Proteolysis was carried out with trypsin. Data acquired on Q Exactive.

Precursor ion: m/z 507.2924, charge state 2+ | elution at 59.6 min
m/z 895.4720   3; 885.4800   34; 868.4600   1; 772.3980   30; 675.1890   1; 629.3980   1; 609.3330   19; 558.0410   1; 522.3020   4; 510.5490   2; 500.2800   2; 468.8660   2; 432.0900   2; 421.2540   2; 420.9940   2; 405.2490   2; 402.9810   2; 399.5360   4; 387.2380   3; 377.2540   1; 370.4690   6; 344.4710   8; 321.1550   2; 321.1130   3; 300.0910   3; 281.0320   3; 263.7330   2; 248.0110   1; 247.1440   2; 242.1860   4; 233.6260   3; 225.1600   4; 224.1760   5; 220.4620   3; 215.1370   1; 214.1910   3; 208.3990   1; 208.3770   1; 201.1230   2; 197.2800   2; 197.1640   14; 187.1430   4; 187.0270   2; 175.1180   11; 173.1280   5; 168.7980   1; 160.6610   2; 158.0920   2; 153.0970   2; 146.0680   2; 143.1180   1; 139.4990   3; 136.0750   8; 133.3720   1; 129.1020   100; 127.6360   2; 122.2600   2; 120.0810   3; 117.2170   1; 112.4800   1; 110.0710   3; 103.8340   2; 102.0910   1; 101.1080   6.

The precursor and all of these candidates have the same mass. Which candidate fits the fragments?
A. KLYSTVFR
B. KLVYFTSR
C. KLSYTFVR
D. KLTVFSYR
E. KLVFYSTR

KLYSTVFR, candidate A. Matched b and y ions by option: 8 for A, 4 for B, 6 for C, 4 for D and 4 for E.

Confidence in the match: 0.99
Peak annotations: a1+ = 101.1080 | immonium F = 120.0810 | immonium Y = 136.0750 | y1-NH3+ = 158.0920 | y1+ = 175.1180 | a2+ = 214.1910 | b2-H2O+ = 224.1760 | b2-NH3+ = 225.1600 | b2+ = 242.1860 | a3+ = 377.2540 | b3-H2O+ = 387.2380 | b3+ = 405.2490 | y3+ = 421.2540 | y4+ = 522.3020 | y5+ = 609.3330 | y6+ = 772.3980 | y7-NH3+ = 868.4600 | y7+ = 885.4800